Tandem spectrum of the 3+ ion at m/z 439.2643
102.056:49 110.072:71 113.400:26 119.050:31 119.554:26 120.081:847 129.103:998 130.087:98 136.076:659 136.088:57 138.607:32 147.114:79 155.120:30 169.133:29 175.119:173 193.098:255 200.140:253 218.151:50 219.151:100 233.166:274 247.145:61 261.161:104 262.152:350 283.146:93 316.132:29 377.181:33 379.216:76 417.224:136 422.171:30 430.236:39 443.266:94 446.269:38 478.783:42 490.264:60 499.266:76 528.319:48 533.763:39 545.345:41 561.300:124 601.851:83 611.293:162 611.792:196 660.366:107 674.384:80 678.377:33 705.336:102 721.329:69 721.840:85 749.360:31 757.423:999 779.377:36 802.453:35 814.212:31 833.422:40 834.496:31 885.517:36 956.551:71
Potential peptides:
1. IFVAKPVAIDSR | very high, 99%
Modified residues: none
Elemental formula: C61H102N16O16
Theoretical neutral mass: 1314.7660 Da
Mass error: +3.9 ppm
Cleavages seen: 11 of 11
Source protein: Capsular polysaccharide biosynthesis protein CapD (DEACI_2081, A0A8S0Y0H7)
Protein's organism: Acididesulfobacillus acetoxydans
Residues the ladder does not order: none
Peaks accounted for:
175.119 y1
262.152 y2
377.181 y3
490.264 y4
561.300 y5
660.366 y6
757.423 y7
379.216 y7++
885.517 y8
443.266 y8++
956.551 y9
478.783 y9++
528.319 y10++
601.851 y11++
261.161 b2
233.166 a2
200.140 int. AK
219.151 int. FV-CO
247.145 int. FV
120.081 F immonium

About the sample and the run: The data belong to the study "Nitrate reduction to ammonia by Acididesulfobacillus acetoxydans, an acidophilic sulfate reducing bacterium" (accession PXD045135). Sampled organism(s): Acididesulfobacillus acetoxydans. Recorded for this sample: strain: DSM 29876; material: cells; medium: anoxic basal medium with glycerol and yeast extract; time: mid-exponential phase; treatment: nitrate as electron acceptor (20 mM nitrate). The protease used was trypsin. Peptides were fragmented with HCD and the spectra were recorded on Orbitrap Exploris 480.